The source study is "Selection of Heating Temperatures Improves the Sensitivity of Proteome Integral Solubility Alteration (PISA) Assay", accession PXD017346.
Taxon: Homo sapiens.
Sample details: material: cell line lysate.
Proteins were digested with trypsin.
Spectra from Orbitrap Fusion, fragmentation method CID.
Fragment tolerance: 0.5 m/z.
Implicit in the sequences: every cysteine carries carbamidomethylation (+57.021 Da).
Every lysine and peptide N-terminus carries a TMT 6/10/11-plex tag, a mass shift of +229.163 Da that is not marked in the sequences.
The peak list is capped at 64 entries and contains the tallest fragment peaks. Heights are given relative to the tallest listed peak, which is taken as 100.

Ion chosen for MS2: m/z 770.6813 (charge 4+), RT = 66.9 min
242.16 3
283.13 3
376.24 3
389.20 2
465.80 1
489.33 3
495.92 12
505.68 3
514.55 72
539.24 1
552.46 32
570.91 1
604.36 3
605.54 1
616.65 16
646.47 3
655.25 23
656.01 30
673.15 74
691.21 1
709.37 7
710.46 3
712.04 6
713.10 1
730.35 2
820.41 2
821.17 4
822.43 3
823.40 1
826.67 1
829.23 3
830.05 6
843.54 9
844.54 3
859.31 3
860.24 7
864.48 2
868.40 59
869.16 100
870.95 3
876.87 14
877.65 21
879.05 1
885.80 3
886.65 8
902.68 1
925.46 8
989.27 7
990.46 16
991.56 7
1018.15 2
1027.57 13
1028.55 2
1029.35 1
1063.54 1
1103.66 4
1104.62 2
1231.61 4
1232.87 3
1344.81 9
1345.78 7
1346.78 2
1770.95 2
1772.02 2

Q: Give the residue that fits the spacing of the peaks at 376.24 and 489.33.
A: Observed 113.09, residue mass 113.08, matched to leucine or isoleucine (L/I).

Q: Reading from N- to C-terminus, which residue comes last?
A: Lysine, K.

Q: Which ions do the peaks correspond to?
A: y1 at 376.24; y2 at 489.33; y3 at 604.36; y7 at 1027.57; y7(2+) at 514.55; y10(2+) at 655.25; y11(2+) at 712.04; y14(2+) at 868.40; y16(2+) at 989.27; b4 at 730.35; b5 at 843.54; b6 at 990.46; b6(2+) at 495.92; b7 at 1103.66; b7(2+) at 552.46; b8 at 1231.61; b8(2+) at 616.65; b9 at 1344.81; b9(2+) at 673.15; b13 at 1770.95; b13-H2O(2+) at 876.87; b16-H2O(2+) at 1018.15; y15(2+) or b14-H2O(2+) at 925.46; b5 iso1 at 844.54; b6 iso1 at 991.56; y7 iso1 at 1028.55; b7 iso1 at 1104.62; b9 iso1 at 1345.78; b13 iso1 at 1772.02

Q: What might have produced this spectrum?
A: EEELLFLQLPDTLPGQPPTQDIK
P(correct): 0.99

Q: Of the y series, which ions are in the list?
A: y1, y2, y3, y7, y10, y11, y14 and y16.

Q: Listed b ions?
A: b4, b5, b6, b7, b8, b9 and b13.

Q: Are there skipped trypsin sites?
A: No.

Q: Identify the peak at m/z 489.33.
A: The peak at m/z 489.33 is y2: the last 2 residues (IK), charge 1+.